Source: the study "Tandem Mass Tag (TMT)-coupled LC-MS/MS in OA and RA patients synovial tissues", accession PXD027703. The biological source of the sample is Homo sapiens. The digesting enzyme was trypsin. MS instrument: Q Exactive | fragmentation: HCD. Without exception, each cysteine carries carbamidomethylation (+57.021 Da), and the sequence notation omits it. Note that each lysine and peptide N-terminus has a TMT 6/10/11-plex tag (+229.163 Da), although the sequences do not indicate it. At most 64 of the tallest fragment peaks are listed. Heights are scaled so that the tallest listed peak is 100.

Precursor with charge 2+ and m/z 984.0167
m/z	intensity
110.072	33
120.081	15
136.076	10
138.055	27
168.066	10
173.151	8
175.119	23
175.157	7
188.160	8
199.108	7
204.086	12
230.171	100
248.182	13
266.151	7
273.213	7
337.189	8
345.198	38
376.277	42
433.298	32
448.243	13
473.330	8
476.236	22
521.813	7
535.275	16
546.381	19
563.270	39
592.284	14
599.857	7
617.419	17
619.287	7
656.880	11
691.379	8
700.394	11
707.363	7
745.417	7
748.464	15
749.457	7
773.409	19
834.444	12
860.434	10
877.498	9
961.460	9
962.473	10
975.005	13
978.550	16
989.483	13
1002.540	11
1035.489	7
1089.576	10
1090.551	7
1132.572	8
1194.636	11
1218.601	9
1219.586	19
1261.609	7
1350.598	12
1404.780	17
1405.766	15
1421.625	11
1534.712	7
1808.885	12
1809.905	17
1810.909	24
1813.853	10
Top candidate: DMSPLSETEMALGK (0.99)
Modifications: only the fixed ones | Molecular formula: C78[13C]8H145N17[15N]2O28S2 | Share of listed intensity explained: 55% | Bond coverage: 12 of 13 | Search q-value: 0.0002 | Source protein: Microtubule-associated protein 4 (MAP4, P27816)
Fragment ions: y1 +K (376.277) | y2 +G (433.298) | y3 +L (546.381) | y4 +A (617.419) | y5 +M (748.464) | y6 +E (877.498) | y7 +T (978.550) | y9 +SE (1194.636) | y11 +PL (1404.780) | b1 +D (345.198) | b2 +M (476.236) | b3 +S (563.270) | b5 +PL (773.409) | b6 +S (860.434) | b7 +E (989.483) | b9 +TE (1219.586) | b10 +M (1350.598) | b11 +A (1421.625) | b12 +L (1534.712) | y8-H2O (1089.576) | y8-NH3 (1090.551) | a2 (448.243) | a3 (535.275) | a5 (745.417) | prec-H2O++ (975.005) | cleaved tag (230.171)